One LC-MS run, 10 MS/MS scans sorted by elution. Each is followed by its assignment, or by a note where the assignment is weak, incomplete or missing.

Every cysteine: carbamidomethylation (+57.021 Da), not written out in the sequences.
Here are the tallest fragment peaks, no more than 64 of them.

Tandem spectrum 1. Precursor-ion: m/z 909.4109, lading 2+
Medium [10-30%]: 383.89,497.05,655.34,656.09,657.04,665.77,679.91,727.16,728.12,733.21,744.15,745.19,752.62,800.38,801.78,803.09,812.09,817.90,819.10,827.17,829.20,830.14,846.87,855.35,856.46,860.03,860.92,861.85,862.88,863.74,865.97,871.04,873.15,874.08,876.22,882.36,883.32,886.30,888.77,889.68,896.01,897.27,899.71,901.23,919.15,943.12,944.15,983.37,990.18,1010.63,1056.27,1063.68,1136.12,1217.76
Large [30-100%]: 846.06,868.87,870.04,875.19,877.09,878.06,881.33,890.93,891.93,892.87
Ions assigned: none made
Leading candidate: not identified
Observed mass: 1816.807 Da

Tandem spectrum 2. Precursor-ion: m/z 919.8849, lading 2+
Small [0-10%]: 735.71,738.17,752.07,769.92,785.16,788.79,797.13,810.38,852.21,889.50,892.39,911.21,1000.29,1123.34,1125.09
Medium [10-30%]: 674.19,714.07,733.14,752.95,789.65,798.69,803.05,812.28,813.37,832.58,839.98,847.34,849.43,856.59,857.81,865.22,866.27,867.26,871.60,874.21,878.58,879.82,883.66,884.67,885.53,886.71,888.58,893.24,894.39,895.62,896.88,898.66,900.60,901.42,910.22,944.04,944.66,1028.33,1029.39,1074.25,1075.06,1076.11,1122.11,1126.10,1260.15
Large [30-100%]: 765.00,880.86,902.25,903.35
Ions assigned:
765.00 y7
674.19 b7
803.05 b8 +E
1074.25 b11 +GDV
785.16 b8-H2O
1075.06 b11 isotope
Leading candidate: LM(ox)AAAAEEGDVGESEEQS
Est. probability: 0.35
Observed mass: 1837.755 Da

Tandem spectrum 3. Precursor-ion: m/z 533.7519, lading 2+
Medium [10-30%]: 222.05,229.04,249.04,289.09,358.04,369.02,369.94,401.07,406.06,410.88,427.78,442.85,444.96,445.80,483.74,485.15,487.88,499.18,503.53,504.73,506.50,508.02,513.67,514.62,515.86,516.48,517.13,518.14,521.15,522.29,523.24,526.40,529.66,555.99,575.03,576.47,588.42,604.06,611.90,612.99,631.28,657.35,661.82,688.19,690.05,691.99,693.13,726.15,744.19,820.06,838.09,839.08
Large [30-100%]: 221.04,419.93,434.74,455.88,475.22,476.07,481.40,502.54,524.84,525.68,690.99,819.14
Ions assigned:
289.09 y2 +NR
475.22 y3 +W
690.99 y5 +SE
419.93 y6++ +F
229.04 b2 +EV
358.04 b3-H2O
524.84 p-H2O++
476.07 y3 isotope
691.99 y5 isotope
Leading candidate: EVFSEWNR
Est. probability: 0.75
Observed mass: 1065.489 Da

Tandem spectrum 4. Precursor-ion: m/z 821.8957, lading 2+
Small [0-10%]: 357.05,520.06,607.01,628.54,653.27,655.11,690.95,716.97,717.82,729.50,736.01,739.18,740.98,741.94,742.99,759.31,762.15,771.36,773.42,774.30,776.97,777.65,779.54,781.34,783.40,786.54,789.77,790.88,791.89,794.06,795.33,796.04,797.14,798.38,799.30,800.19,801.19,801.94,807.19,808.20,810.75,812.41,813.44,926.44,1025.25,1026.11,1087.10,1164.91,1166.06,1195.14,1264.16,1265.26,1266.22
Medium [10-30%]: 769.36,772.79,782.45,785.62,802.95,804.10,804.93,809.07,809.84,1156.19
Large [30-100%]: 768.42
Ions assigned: none made
Leading candidate: not identified
Observed mass: 1641.777 Da

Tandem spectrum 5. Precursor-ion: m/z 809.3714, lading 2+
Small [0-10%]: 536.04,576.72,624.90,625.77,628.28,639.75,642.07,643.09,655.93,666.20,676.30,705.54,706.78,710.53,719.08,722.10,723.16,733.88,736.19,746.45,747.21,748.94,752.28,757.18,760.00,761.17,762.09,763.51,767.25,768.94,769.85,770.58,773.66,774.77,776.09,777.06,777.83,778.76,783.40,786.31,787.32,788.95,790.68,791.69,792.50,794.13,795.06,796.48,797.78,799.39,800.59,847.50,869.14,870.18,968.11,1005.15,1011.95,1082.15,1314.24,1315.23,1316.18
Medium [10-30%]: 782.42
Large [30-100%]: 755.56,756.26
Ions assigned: none made
Leading candidate: unidentified
Observed mass: 1616.728 Da

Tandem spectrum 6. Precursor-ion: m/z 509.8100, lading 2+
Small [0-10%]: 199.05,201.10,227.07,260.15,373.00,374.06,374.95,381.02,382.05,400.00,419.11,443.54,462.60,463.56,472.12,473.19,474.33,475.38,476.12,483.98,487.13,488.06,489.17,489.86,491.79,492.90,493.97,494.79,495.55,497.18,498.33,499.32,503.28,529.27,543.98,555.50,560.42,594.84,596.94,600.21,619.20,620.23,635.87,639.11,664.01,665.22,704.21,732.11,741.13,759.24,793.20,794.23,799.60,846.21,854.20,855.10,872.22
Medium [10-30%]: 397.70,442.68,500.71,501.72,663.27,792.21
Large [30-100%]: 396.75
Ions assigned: none made
Leading candidate: unidentified
Observed mass: 1017.605 Da

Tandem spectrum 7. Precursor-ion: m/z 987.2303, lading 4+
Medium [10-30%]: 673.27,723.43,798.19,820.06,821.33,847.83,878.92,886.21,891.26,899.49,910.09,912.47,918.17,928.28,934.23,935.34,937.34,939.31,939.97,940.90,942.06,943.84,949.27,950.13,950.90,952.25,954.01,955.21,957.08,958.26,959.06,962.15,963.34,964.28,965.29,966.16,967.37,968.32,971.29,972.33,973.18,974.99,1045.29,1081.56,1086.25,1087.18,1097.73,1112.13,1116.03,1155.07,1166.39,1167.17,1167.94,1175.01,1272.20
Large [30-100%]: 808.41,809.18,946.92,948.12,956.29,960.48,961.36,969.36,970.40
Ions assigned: none made
Leading candidate: unassigned
Observed mass: 3944.892 Da

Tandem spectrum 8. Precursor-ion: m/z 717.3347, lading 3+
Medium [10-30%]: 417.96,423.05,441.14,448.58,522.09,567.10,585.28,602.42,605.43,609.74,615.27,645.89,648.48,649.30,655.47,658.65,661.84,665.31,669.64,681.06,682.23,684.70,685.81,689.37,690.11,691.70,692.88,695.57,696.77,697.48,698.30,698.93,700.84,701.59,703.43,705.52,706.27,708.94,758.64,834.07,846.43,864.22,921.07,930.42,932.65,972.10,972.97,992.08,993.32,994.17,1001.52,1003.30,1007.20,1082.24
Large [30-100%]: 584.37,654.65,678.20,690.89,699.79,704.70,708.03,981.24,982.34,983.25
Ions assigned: none made
Leading candidate: not identified
Observed mass: 2148.982 Da

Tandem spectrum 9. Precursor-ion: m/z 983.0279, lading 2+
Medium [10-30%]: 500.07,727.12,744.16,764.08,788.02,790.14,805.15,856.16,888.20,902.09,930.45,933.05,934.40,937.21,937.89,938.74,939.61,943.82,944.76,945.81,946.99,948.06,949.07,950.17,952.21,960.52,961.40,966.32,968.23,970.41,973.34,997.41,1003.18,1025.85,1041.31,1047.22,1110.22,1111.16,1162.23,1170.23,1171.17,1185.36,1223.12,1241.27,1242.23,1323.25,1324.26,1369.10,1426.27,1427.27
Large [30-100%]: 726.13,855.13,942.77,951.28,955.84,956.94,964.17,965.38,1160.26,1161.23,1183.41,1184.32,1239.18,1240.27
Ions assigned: none made
Leading candidate: not identified
Observed mass: 1964.041 Da

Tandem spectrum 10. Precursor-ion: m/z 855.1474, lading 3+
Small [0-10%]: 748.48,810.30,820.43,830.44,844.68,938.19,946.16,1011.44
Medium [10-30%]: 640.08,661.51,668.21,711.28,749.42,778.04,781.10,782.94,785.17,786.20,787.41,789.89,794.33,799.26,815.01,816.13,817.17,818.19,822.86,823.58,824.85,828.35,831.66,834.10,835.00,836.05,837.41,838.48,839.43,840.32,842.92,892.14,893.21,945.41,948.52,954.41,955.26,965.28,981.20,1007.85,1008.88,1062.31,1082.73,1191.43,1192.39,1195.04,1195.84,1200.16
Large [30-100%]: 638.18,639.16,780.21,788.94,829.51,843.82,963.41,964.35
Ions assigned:
638.18 y6
785.17 y7 +F
948.52 y17++
668.21 b7
711.28 b14++
963.41 b18++
1195.04 b23++
639.16 y6 isotope
786.20 y7 isotope
Leading candidate: TLSPLGVSQQVIVVNDQFPGPLVR
Est. probability: 0.35
Observed mass: 2562.420 Da

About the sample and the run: The proteins were cleaved with trypsin. Fragmentation | CID. MS2 resolution: low (0.5 m/z tolerance).